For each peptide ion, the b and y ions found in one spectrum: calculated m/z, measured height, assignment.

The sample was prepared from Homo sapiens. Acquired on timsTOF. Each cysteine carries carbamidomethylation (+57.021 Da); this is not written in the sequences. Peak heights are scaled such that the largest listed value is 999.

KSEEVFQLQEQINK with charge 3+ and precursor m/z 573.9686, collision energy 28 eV
[261.16,880] y2
[360.68,840] b6²⁺
[374.24,428] y3
[380.20,365] y6²⁺
[424.71,71] b7²⁺
[474.22,396] b4
[481.25,452] b8²⁺
[502.30,745] y4
[545.28,690] b9²⁺
[573.29,500] b5
[574.31,880] y9²⁺
[631.34,507] y5
[720.36,563] b6
[759.40,738] y6
[848.41,999] b7
[872.48,539] y7
[961.50,690] b8
[1000.54,309] y8

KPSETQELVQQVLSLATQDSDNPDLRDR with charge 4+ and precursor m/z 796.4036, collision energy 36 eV
[336.17,993] b6²⁺
[442.23,70] b4
[443.23,986] y7²⁺
[543.28,354] b5
[559.33,588] y4
[570.80,778] b10²⁺
[634.83,449] b11²⁺
[665.80,272] y11²⁺
[671.34,607] b6
[716.33,999] y12²⁺
[740.90,525] b13²⁺
[751.85,335] y13²⁺
[771.41,303] y6
[800.38,417] b7
[808.39,367] y14²⁺
[851.90,986] y15²⁺
[885.45,158] y7
[908.45,715] y16²⁺
[913.46,386] b8
[957.98,386] y17²⁺
[1012.53,247] b9
[1022.01,360] y18²⁺
[1086.04,291] y19²⁺
[1087.51,329] y9
[1135.57,449] y20²⁺
[1140.59,57] b10
[1268.65,335] b11

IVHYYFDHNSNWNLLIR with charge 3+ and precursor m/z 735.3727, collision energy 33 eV
[201.15,182] y3²⁺
[350.22,462] b3
[513.28,719] b4
[595.27,768] b9²⁺
[628.41,429] y5
[633.84,405] y10²⁺
[638.79,652] b10²⁺
[764.89,495] y12²⁺
[814.49,784] y6
[846.42,578] y13²⁺
[927.95,627] y14²⁺
[928.54,429] y7
[938.44,479] b7
[996.48,611] y15²⁺
[1015.57,388] y8
[1046.01,999] y16²⁺
[1129.61,528] y9

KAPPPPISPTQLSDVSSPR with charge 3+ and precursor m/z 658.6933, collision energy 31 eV
[359.20,584] y3
[446.24,659] y4
[491.30,482] b5
[545.30,605] y5
[557.82,544] b11²⁺
[660.33,455] y6
[701.43,150] b7
[747.36,999] y7
[788.47,625] b8
[860.45,387] y8

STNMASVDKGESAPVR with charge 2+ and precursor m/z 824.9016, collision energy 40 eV
[371.24,825] y3
[442.28,362] y4
[715.37,695] y7
[843.47,782] y8
[958.50,999] y9
[1057.56,449] y10
[1215.63,159] y12

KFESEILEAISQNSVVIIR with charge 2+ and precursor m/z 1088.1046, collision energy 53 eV
[276.17,74] b2
[401.29,999] y3
[405.21,793] b3
[492.25,380] b4
[500.36,578] y4
[599.42,421] y5
[621.29,512] b5
[686.46,157] y6
[734.37,380] b6
[800.50,322] y7
[847.46,743] b7
[928.56,471] y8
[976.50,479] b8
[1015.59,966] y9
[1047.54,438] b9
[1128.67,619] y10
[1160.62,413] b10
[1199.71,471] y11
[1247.65,305] b11
[1328.75,545] y12
[1375.71,173] b12
[1441.84,520] y13
[1554.92,512] y14

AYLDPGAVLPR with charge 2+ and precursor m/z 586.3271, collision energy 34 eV
[272.17,450] y2
[385.26,999] y3
[463.22,401] b4
[560.27,162] b5
[688.33,671] b7
[787.40,401] b8
[900.48,392] b9

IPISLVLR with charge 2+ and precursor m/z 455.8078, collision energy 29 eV
[288.20,61] y2
[387.27,58] y3
[411.26,18] b4
[500.36,173] y4
[587.39,999] y5
[623.41,47] b6
[700.47,531] y6
[797.52,218] y7